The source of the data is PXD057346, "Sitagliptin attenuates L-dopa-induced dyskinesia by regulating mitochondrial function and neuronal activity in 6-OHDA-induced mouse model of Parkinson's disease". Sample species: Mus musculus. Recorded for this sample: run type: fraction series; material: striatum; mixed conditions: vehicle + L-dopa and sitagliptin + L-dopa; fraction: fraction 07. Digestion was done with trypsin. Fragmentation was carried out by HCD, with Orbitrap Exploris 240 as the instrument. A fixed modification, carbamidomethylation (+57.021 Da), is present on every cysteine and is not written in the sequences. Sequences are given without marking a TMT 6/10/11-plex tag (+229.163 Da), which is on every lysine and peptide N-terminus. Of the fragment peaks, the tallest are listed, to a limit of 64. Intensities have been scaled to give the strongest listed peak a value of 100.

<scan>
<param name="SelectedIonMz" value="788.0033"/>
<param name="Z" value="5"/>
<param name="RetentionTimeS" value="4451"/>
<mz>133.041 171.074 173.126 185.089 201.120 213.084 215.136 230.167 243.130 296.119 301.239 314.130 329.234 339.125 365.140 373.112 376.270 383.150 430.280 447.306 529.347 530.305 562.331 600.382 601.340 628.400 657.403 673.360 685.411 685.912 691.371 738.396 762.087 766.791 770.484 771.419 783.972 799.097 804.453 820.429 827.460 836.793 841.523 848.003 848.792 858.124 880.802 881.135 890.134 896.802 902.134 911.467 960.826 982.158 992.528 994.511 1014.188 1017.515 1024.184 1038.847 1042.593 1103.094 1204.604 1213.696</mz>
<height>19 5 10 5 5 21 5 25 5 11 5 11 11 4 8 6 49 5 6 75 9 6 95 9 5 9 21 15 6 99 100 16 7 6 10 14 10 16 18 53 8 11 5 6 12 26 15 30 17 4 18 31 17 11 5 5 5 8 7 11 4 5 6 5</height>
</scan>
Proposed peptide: VTVAGLAGKDPVQCSRDVM(ox)ICPDTSLEDAK
Assignment confidence: 0.99
Chemical formula: C158[13C]12H286N41[15N]3O55S3; Monoisotopic mass: 3935.0411 Da; Precursor error: -15.5 ppm; Share of listed intensity explained: 78%; Cleavages seen: 22 of 29; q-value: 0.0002; From protein: Parkinson disease protein 7 homolog (Park7, Q99LX0); Protein positions: 33-62
Fragment ions:
376.270 → y1
447.306 → y2
562.331 → y3
691.371 → y4
804.453 → y5
992.528 → y7
1204.604 → y9
329.234 → b1
430.280 → b2
529.347 → b3
600.382 → b4
657.403 → b5
770.484 → b6
841.523 → b7
628.400 → b9++
685.912 → b10++
783.972 → b12++
848.003 → b13++
738.396 → b17+++
771.419 → b18+++
820.429 → b19+++
858.124 → b20+++
911.467 → b21+++
982.158 → b23+++
673.360 → y4-H2O
301.239 → a1
173.126 → internal-TV-CO
185.089 → internal-DP-CO
201.120 → internal-TV
213.084 → internal-DP
215.136 → internal-LE-CO
243.130 → internal-LE
296.119 → internal-PDT-H2O
314.130 → internal-PDT
373.112 → internal-CPD
530.305 → internal-GKD
601.340 → internal-AGKD
133.041 → Imm-C(cam)
230.167 → intact tag